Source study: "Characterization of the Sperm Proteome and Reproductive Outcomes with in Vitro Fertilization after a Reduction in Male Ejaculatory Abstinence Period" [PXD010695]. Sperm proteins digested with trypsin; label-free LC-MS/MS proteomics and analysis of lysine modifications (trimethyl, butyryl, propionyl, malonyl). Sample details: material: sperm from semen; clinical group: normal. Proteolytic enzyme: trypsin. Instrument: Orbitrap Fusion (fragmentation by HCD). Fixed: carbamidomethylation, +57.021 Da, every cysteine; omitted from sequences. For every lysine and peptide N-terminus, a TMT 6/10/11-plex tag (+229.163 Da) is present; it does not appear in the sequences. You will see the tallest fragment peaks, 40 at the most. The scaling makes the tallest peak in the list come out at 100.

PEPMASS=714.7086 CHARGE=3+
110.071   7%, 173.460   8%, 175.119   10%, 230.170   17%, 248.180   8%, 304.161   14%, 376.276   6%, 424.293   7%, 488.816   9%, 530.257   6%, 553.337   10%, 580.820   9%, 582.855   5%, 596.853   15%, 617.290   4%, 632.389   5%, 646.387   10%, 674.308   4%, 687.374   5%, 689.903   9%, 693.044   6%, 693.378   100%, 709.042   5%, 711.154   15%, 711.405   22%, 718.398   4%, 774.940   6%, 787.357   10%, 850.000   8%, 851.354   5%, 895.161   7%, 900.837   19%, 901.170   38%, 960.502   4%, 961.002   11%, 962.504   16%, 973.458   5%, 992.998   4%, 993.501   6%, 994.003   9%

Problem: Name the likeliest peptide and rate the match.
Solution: KFLEESVSM[+15.9949]SPEER
Conf.: 99%

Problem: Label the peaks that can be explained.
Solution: 175.119 -> y1; 304.161 -> y2; 530.257 -> y4; 617.290 -> y5; 851.354 -> y7; 424.293 -> b3++; 488.816 -> b4++; 553.337 -> b5++; 596.853 -> b6++; 646.387 -> b7++; 689.903 -> b8++; 787.357 -> y7-CH4SO; 973.458 -> y9-CH4SO; 693.378 -> prec-CH4SO+++; 230.170 -> intact tag